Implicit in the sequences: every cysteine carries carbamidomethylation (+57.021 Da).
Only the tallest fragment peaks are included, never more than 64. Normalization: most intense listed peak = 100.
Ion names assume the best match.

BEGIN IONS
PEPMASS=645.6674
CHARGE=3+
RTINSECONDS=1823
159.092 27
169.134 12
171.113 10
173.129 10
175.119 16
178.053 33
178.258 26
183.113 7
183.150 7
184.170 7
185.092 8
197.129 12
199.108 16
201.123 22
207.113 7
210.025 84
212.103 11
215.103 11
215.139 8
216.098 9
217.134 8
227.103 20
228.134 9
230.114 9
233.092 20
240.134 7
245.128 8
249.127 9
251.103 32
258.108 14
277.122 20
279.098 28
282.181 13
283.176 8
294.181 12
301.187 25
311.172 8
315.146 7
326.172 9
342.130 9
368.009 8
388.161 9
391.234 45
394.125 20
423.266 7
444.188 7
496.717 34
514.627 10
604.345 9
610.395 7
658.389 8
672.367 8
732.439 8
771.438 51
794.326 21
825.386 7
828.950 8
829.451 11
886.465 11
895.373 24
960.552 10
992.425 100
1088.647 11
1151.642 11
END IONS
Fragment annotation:
ion	m/z
y2	294.181
y3	391.234
y5	604.345
y6	732.439
y7++	423.266
y8	960.552
y9	1088.647
y11++	658.389
y13++	771.438
y13+++	514.627
y14++	828.950
y15++	886.465
b2	279.098
b3	394.125
a2	251.103
int(NVP)	311.172
int(PEV)	326.172
int(DPE)	342.130
y14++ M+1	829.451
Peptide: YDDPEVQKDIKNVPFK 0.99
Elemental formula: C88H135N21O28 | Monoisotopic mass: 1933.9785 Da | Cleavages seen: 11 of 15 | Neutral mass: 1933.980 Da | Stretches of unproven order: P4-E5, V6-Q7, N12-V13, F15-K16

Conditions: Sample from Homo sapiens. Sample details: strain: HEK293T expressing RUNX1-Clu-Myc; genotype: overexpression of RUNX1-Clu-Myc; treatment: MG132 then Lanatoside C; dose: MG132 5 µM; time: MG132 1 h, then Lanatoside C 6 h. The protease used was trypsin. Acquired on Orbitrap Fusion Lumos with HCD.